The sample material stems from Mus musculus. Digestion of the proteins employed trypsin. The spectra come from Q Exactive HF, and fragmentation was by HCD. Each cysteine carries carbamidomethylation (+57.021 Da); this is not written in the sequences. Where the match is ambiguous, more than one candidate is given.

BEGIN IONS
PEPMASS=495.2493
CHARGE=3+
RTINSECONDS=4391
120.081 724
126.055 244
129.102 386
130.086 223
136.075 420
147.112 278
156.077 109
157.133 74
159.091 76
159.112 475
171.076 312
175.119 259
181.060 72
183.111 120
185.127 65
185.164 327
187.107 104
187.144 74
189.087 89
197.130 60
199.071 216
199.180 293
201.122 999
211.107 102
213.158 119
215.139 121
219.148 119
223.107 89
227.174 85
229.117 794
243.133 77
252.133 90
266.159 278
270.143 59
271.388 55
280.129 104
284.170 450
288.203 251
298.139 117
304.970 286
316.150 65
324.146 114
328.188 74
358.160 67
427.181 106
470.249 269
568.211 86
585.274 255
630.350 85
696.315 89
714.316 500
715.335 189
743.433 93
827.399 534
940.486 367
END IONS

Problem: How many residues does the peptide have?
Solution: The peptide has 12 residues.

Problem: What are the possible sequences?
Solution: ESVEVLLEDWHK
Probability: 99%

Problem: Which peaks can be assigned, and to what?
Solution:
- y1-H2O, 129.102
- y1-NH3, 130.086
- y1, 147.112
- imm(W), 159.091
- a2, 189.087
- b2-H2O, 199.071
- y2-H2O, 266.159
- y2, 284.170
- b3-H2O, 298.139
- b3, 316.150
- VEV internal, 328.188
- LED internal, 358.160
- b4-H2O, 427.181
- y3, 470.249
- EDWH internal, 568.211
- y4, 585.274
- y5, 714.316
- y6, 827.399
- y7, 940.486

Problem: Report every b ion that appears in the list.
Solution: b3.

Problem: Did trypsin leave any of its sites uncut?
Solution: No, none.

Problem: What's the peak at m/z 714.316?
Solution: The ion observed at m/z 714.316 is y5. It represents the last 5 residues (EDWHK), charge 1+.